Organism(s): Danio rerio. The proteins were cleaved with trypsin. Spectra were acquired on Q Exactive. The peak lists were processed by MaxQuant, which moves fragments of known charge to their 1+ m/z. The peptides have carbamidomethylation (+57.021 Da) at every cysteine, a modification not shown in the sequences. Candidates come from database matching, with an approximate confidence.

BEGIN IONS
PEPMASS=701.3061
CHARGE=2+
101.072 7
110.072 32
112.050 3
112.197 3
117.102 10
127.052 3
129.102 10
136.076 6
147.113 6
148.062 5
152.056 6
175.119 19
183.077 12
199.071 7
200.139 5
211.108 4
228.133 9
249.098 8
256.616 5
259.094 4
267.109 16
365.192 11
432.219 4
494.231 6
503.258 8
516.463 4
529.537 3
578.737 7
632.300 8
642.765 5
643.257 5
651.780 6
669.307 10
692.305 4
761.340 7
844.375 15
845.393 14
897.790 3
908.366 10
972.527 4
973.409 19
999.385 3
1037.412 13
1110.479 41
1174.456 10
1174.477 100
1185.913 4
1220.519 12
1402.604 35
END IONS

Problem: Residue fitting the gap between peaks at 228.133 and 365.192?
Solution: The observed gap, 137.059, agrees with the residue mass of histidine (H), 137.059.

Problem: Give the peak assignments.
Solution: y1 +R 175.119; y3 +QE 432.219; y4 +A 503.258; y5 +E 632.300; y6 +E 761.340; y7 +M(+15.99) 908.366; y8 +E 1037.412; y9 +H 1174.477; y10^2+ +Q 651.780; b2 +VQ 228.133; b3 +H 365.192; b4 +E 494.231; y7-CH4SO 844.375; y9-CH4SO 1110.479; y9-H2O^2+ 578.737; y10-H2O^2+ 642.765; y10-NH3^2+ 643.257; b2-NH3 211.108; a2 200.139; prec-CH4SO^2+ 669.307; prec-H2O^2+ 692.305; internal HE-H2O 249.098; internal EE 259.094; internal HE 267.109; imm. Q 101.072; imm. H 110.072

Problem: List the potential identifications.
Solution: VQHEM(+15.99)EEAQER [99%]